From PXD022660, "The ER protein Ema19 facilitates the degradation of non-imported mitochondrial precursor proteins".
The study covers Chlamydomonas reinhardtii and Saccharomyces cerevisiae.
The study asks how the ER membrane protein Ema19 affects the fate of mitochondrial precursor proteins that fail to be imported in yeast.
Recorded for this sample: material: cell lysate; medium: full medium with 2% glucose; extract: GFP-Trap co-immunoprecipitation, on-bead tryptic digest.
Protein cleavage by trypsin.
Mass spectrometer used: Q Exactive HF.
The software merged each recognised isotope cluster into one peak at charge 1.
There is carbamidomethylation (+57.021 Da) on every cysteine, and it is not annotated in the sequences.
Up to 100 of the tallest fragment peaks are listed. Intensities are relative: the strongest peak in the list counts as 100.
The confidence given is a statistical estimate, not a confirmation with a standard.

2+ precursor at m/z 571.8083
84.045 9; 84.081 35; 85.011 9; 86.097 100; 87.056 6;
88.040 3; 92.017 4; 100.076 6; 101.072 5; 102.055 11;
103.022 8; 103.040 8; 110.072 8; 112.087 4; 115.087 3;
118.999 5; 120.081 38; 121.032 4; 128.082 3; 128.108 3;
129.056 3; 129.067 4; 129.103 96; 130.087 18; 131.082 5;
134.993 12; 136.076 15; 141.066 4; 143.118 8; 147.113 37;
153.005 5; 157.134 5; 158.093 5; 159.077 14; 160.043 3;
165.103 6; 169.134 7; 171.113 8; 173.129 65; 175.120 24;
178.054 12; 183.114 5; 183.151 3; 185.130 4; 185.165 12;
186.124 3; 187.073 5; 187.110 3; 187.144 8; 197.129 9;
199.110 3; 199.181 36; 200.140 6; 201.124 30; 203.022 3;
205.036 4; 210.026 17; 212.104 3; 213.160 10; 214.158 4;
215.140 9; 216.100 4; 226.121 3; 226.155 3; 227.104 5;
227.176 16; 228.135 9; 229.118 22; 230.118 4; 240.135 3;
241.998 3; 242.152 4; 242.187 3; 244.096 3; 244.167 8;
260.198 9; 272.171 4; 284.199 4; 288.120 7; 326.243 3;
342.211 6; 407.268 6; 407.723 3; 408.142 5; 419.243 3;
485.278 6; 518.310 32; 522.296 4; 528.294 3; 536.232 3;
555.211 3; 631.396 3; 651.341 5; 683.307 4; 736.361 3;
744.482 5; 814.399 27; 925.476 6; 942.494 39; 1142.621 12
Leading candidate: SIKYEDFLK
Estimated confidence: very high
Modifications: none | Molecular formula: C54H83N11O16 | Calculated mass: 1141.6019 Da | Precursor mass error: +0.1 ppm | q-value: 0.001 | Protein match: Ribosome biogenesis ATPase RIX7 (RIX7, Q07844) | Organism: Saccharomyces cerevisiae | Observed mass: 1141.602 Da | Termini: one end was not made by the enzyme
Ions assigned: 84.05 Imm-E-18; 84.08 Imm-K-17; 86.10 Imm-L/I; 88.04 Imm-D; 102.06 Imm-E; 120.08 Imm-F; 129.10 y1-18; 130.09 y1-17; 136.08 Imm-Y; 147.11 y1; 173.13 a2; 183.11 b2-18; 201.12 b2; 242.19 y2-18; 260.20 y2; 407.27 y3; 408.14 internal YED; 522.30 y4; 528.29 y8^2; 555.21 internal YEDF; 651.34 y5; 736.36 b6; 814.40 y6; 925.48 y7-17; 942.49 y7; 1142.62 prec